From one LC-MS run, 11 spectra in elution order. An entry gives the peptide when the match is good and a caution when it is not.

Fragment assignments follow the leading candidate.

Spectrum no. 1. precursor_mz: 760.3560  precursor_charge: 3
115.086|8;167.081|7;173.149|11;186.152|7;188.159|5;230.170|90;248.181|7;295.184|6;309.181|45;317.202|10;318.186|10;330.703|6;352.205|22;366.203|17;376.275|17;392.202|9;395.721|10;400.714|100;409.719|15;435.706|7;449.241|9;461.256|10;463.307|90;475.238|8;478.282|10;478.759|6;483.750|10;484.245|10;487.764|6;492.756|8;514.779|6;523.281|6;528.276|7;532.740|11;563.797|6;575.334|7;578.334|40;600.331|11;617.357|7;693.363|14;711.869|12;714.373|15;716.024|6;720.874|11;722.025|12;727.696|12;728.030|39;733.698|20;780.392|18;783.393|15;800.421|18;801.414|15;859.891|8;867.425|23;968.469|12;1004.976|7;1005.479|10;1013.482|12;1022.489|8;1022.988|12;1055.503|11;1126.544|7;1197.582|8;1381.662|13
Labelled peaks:
376.275 → y1
463.307 → y2
578.334 → y3
693.363 → y4
780.392 → y5
867.425 → y6
317.202 → b1
461.256 → b3
617.357 → b4
309.181 → b4^2
366.203 → b5^2
409.719 → b6^2
600.331 → b4-NH3
714.373 → b5-NH3
800.421 → b6-H2O
400.714 → b6-H2O^2
449.241 → b7-H2O^2
492.756 → b8-H2O^2
528.276 → b9-H2O^2
563.797 → b10-H2O^2
859.891 → b16-H3PO4^2
727.696 → precursor-H3PO4^3
230.170 → tag ion
Sequence: [+229.1629]-SSGRNSPSAAST[+79.9663]SSN[+0.9840]DSK[+229.1629]
Match confidence: strong

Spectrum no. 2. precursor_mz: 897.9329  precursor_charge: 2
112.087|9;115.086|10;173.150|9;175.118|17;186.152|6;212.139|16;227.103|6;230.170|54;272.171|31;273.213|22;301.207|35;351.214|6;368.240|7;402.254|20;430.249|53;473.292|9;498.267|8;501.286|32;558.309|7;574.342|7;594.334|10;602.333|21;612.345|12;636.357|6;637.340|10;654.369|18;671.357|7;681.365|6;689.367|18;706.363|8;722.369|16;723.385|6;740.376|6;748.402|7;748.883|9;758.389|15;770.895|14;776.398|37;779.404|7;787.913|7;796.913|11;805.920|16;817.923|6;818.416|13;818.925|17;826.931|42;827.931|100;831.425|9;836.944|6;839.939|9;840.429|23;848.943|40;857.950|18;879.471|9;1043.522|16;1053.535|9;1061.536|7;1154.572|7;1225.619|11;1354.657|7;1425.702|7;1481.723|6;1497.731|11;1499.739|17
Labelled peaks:
175.118 → y1
272.171 → y2
654.369 → y5
301.207 → b1
430.249 → b2
501.286 → b3
602.333 → b4
689.367 → b5
776.398 → b6
636.357 → y5-H2O
637.340 → y5-NH3
723.385 → y6-H3PO4
671.357 → b5-H2O
758.389 → b6-H2O
1043.522 → b9-H3PO4
1425.702 → b12-H3PO4
273.213 → a1
402.254 → a2
473.292 → a3
574.342 → a4
748.402 → a6
848.943 → precursor-H3PO4^2
227.103 → int. PE
112.087 → imm. R-NH3
230.170 → tag ion
Sequence: [+229.1629]-AEATSSPTS[+79.9663]PERPR
Match confidence: strong

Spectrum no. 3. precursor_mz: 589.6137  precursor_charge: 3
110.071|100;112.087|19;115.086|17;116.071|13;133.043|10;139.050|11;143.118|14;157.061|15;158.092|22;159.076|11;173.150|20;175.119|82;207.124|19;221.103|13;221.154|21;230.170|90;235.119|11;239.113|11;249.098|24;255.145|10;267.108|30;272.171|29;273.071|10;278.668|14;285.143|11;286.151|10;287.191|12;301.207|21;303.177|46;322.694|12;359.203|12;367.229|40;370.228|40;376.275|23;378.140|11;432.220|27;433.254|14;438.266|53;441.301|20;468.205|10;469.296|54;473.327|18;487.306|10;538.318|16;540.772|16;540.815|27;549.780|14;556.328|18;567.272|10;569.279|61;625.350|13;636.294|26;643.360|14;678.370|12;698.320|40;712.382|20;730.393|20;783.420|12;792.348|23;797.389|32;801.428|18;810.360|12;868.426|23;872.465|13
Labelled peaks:
175.119 → y1
303.177 → y2
432.220 → y3
569.279 → y4
285.143 → y4^2
698.320 → y5
797.389 → y6
868.426 → y7
301.207 → b1
468.205 → b2
567.272 → b3
158.092 → y1-NH3
286.151 → y2-NH3
370.228 → b2-H3PO4
469.296 → b3-H3PO4
556.328 → b4-H3PO4
636.294 → b4-H2O
643.360 → b5-H3PO4
730.393 → b6-H3PO4
810.360 → b6-H2O
801.428 → b7-H3PO4
872.465 → b8-H3PO4
159.076 → int. SA
239.113 → int. EH-CO
249.098 → int. EH-H2O
267.108 → int. EH
110.071 → imm. H
112.087 → imm. R-NH3
230.170 → tag ion
Sequence: [+229.1629]-AS[+79.9663]VSSSAAVEHEQR
Match confidence: very strong

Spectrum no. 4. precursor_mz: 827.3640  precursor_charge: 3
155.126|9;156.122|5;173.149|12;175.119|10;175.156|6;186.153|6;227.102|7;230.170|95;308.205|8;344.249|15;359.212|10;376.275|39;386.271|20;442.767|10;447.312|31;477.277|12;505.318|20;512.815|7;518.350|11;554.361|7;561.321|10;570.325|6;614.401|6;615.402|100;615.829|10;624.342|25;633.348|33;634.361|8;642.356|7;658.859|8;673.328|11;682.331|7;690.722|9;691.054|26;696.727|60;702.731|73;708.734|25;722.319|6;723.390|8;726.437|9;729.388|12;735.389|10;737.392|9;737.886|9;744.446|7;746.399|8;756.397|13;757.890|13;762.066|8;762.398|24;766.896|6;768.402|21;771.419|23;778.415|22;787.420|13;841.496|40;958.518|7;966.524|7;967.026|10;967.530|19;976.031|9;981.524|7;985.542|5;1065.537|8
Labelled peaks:
376.275 → y1
447.312 → y2
518.350 → y3
615.402 → y4
308.205 → y4^2
744.446 → y5
841.496 → y6
386.271 → b1
726.437 → y5-H2O
554.361 → b3-H3PO4
442.767 → b6-H3PO4^2
624.342 → a3
230.170 → tag ion
Sequence: [+229.1629]-RVS[+79.9663]SSRS[+79.9663]VS[+79.9663]GS[+79.9663]PEPAAK[+229.1629]
Match confidence: very weak
Alternative assignments: [+229.1629]-RVSS[+79.9663]SRS[+79.9663]VS[+79.9663]GS[+79.9663]PEPAAK[+229.1629] (very weak); [+229.1629]-RVSSS[+79.9663]RS[+79.9663]VS[+79.9663]GS[+79.9663]PEPAAK[+229.1629] (very weak)
Same sequence; the site is what is uncertain.

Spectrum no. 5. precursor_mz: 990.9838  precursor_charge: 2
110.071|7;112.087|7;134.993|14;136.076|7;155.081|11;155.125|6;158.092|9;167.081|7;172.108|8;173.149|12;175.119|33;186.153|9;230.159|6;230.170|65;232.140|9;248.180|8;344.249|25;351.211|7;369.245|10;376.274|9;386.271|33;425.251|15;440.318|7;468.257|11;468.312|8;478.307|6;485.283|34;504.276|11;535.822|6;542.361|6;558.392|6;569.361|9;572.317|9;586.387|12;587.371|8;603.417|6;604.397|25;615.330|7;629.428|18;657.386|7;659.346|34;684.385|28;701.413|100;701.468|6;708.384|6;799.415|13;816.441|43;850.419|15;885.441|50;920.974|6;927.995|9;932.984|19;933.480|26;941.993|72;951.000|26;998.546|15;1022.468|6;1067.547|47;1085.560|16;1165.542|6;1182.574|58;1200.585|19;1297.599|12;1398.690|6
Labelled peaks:
175.119 → y1
232.140 → y2
485.283 → y5
572.317 → y6
659.346 → y7
885.441 → y9
386.271 → b1
586.387 → b3
158.092 → y1-NH3
468.257 → y5-NH3
1067.547 → y11-H3PO4
1182.574 → y12-H3PO4
468.312 → b2-NH3
569.361 → b3-NH3
558.392 → a3
112.087 → imm. R-NH3
230.170 → tag ion
Sequence: [+229.1629]-RVTNDIS[+79.9663]PESSPGVGR picked at isotope +1
Match confidence: weak
Alternative assignments: [+229.1629]-RVT[+79.9663]N[+0.9840]DISPESSPGVGR (weak)

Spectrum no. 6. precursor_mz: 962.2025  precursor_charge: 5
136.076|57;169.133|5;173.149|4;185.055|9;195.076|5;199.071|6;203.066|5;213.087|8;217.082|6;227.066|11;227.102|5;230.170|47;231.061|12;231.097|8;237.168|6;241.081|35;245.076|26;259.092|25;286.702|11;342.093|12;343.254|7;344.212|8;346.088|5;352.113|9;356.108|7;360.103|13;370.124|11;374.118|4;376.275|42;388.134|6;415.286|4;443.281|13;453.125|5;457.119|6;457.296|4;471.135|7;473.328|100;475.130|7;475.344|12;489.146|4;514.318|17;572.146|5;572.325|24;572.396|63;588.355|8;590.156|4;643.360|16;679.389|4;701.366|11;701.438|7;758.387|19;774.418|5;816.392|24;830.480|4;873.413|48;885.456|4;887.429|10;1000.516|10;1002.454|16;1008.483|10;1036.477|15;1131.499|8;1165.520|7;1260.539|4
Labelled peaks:
376.275 → y1
473.328 → y2
237.168 → y2^2
588.355 → y3
774.418 → y5
1000.516 → y7
679.389 → y8^2
343.254 → b1
457.296 → b3
572.325 → b4
701.366 → b5
816.392 → b6
873.413 → b7
1036.477 → b8
1165.520 → b9
885.456 → y6-H2O
1008.483 → a8
199.071 → int. SE-H2O
203.066 → int. DD-CO
213.087 → int. DP
217.082 → int. SE
227.066 → int. DE-H2O
227.102 → int. PE
231.061 → int. DD
231.097 → int. ET
241.081 → int. EE-H2O
245.076 → int. DE
259.092 → int. EE
342.093 → int. DED-H2O
346.088 → int. DDD
356.108 → int. EED-H2O
360.103 → int. DED
370.124 → int. EEE-H2O
374.118 → int. EED
388.134 → int. EEE
475.130 → int. EDDD
136.076 → imm. Y
230.170 → tag ion
Sequence: [+229.1629]-LGGDEDGYEEEEDENS[+79.9663]RQSEDDDS[+79.9663]ETEK[+229.1629]PEADDPK[+229.1629] picked at isotope +1
Match confidence: very weak
Alternative assignments: [+229.1629]-LGGDEDGYEEEEDENSRQS[+79.9663]EDDDS[+79.9663]ETEK[+229.1629]PEADDPK[+229.1629] picked at isotope +1 (very weak); [+229.1629]-LGGDEDGYEEEEDENS[+79.9663]RQS[+79.9663]EDDDSETEK[+229.1629]PEADDPK[+229.1629] picked at isotope +1 (very weak); [+229.1629]-LGGDEDGYEEEEDENS[+79.9663]RQSEDDDSET[+79.9663]EK[+229.1629]PEADDPK[+229.1629] picked at isotope +1 (very weak)
Same sequence; the site is what is uncertain.

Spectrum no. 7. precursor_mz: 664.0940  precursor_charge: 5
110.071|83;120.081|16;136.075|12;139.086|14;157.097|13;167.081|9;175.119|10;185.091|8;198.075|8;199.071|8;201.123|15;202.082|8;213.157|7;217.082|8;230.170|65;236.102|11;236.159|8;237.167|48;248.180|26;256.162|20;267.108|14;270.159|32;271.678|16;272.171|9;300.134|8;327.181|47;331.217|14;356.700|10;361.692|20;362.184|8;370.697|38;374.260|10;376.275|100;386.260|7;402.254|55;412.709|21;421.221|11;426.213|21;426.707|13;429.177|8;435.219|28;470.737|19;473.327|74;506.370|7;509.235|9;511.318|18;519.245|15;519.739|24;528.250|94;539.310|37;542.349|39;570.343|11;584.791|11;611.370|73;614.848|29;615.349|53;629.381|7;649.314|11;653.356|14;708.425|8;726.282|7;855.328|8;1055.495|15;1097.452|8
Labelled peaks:
376.275 → y1
473.327 → y2
237.167 → y2^2
412.709 → y5^2
331.217 → b1
402.254 → b2
539.310 → b3
270.159 → b3^2
653.356 → b4
327.181 → b4^2
370.697 → b5^2
435.219 → b6^2
470.737 → b7^2
1055.495 → b8
528.250 → b8^2
584.791 → b9^2
649.314 → b10^2
542.349 → y3-H3PO4
271.678 → y3-H3PO4^2
629.381 → y4-H3PO4
361.692 → b5-H2O^2
362.184 → b5-NH3^2
426.213 → b6-H2O^2
426.707 → b6-NH3^2
519.245 → b8-H2O^2
519.739 → b8-NH3^2
374.260 → a2
511.318 → a3
157.097 → int. PS-CO
167.081 → int. PS-H2O
185.091 → int. PS
199.071 → int. SE-H2O
202.082 → int. NS
217.082 → int. SE
267.108 → int. EH
509.235 → int. EHEL
110.071 → imm. H
120.081 → imm. F
230.170 → tag ion
Sequence: [+229.1629]-TAHNSEADLEES[+79.9663]FNEHELEPSS[+79.9663]PK[+229.1629] picked at isotope +1
Match confidence: strong

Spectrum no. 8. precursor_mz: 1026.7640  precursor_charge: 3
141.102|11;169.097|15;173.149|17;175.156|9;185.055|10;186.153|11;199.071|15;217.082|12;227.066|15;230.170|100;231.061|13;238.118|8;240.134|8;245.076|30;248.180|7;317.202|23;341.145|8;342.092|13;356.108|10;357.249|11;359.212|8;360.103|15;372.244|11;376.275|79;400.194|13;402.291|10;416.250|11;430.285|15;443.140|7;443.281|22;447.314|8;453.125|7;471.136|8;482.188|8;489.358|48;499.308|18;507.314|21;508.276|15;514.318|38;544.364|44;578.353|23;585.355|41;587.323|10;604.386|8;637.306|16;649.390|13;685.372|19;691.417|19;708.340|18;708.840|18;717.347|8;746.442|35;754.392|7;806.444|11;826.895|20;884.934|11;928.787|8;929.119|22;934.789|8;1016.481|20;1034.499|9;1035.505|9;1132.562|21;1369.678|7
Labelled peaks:
376.275 → y1
489.358 → y2
604.386 → y3
691.417 → y4
806.444 → y5
1035.505 → y7
1132.562 → y8
317.202 → b1
430.285 → b2
1369.678 → y11-H3PO4
884.934 → y14-H3PO4^2
499.308 → b3-H3PO4
685.372 → b5-H3PO4
402.291 → a2
400.194 → int. DQR
230.170 → tag ion
Sequence: [+229.1629]-SIS[+79.9663]ADS[+79.9663]FDQRDPGT[+79.9663]PNDDSDIK[+229.1629]
Match confidence: strong

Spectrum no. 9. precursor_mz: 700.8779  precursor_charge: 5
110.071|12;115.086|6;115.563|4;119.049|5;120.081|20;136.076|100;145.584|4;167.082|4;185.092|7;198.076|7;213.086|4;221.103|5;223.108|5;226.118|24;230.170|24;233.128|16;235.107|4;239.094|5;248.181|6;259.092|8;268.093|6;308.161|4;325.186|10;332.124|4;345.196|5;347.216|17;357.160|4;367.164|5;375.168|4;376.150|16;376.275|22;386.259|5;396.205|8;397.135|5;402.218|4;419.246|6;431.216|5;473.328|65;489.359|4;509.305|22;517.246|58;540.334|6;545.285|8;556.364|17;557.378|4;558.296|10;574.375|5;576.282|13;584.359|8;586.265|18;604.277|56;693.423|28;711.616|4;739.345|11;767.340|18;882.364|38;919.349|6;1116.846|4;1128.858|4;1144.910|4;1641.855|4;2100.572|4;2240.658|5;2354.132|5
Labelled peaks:
376.275 → y1
473.328 → y2
396.205 → y4^2
558.296 → y7^2
345.196 → b1
402.218 → b2
517.246 → b3
604.277 → b4
767.340 → b5
882.364 → b6
556.364 → y3-H3PO4
693.423 → y4-H3PO4
347.216 → y4-H3PO4^2
509.305 → y7-H3PO4^2
586.265 → b4-H2O
576.282 → a4
739.345 → a5
185.092 → int. DP-CO
213.086 → int. DP
226.118 → int. PQ
259.092 → int. EE
325.186 → int. PQV
357.160 → int. MPQ
376.150 → int. YDP
110.071 → imm. H
120.081 → imm. F
136.076 → imm. Y
230.170 → tag ion
Sequence: [+229.1629]-DGDSYDPYDFS[+79.9663]DT[+79.9663]EEEMPQVHT[+79.9663]PK[+229.1629]
Match confidence: very weak
Alternative assignments: [+229.1629]-DGDSYDPY[+79.9663]DFS[+79.9663]DTEEEMPQVHT[+79.9663]PK[+229.1629] (very weak); [+229.1629]-DGDSYDPY[+79.9663]DFSDT[+79.9663]EEEMPQVHT[+79.9663]PK[+229.1629] (very weak)
Same sequence; the site is what is uncertain.

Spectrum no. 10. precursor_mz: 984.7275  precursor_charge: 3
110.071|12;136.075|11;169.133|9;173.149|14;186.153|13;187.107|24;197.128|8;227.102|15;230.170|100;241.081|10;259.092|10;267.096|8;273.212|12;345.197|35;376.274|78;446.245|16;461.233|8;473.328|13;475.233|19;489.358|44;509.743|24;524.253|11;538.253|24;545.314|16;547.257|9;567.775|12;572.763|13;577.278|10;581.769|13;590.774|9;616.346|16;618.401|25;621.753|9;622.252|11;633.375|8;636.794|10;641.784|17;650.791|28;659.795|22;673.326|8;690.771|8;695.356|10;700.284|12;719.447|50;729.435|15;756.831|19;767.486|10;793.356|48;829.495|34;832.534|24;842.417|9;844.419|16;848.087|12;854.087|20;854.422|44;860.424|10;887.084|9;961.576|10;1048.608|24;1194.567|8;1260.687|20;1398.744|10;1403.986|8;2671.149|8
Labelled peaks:
376.274 → y1
489.358 → y2
618.401 → y3
719.447 → y4
832.534 → y5
961.576 → y6
1048.608 → y7
1260.687 → y9
345.197 → b1
446.245 → b2
793.356 → b5-H3PO4
475.233 → b6-H3PO4^2
547.257 → b8-H3PO4^2
136.075 → imm. Y
230.170 → tag ion
Sequence: [+229.1629]-DTYS[+79.9663]DRSGS[+79.9663]S[+79.9663]S[+79.9663]PDSEITELK[+229.1629]
Match confidence: strong
Alternative assignments: [+229.1629]-DTYS[+79.9663]DRS[+79.9663]GSS[+79.9663]S[+79.9663]PDSEITELK[+229.1629] (very weak)
Same sequence; the site is what is uncertain.

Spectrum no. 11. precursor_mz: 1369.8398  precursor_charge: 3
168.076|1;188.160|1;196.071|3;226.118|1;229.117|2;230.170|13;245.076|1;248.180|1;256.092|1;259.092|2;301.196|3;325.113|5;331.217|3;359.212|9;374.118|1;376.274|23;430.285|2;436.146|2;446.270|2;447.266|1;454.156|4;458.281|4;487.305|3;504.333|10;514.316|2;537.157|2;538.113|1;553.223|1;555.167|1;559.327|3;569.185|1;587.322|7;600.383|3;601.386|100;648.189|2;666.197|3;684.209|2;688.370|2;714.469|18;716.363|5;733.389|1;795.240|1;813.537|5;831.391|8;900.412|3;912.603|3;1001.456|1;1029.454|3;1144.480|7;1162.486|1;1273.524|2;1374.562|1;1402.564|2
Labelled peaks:
376.274 → y1
504.333 → y2
601.386 → y3
301.196 → y3^2
714.469 → y4
813.537 → y5
912.603 → y6
359.212 → b1
458.281 → b2
587.322 → b3
716.363 → b4
831.391 → b5
487.305 → y2-NH3
900.412 → b6-H3PO4
1029.454 → b7-H3PO4
1144.480 → b8-H3PO4
1273.524 → b9-H3PO4
1402.564 → b10-H3PO4
331.217 → a1
430.285 → a2
559.327 → a3
688.370 → a4
226.118 → int. PQ
229.117 → int. VE
245.076 → int. ED
259.092 → int. EE
374.118 → int. EED
230.170 → tag ion
Sequence: [+229.1629]-EVEEDS[+79.9663]EDEEM[+15.9949]S[+79.9663]EDEEDDS[+79.9663]S[+79.9663]GEEVVIPQK[+229.1629]
Match confidence: strong

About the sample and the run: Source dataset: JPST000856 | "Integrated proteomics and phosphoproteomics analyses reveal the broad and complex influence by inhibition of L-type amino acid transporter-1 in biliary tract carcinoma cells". Sample source (organism): Homo sapiens. Protease used: trypsin. MS used: Q Exactive.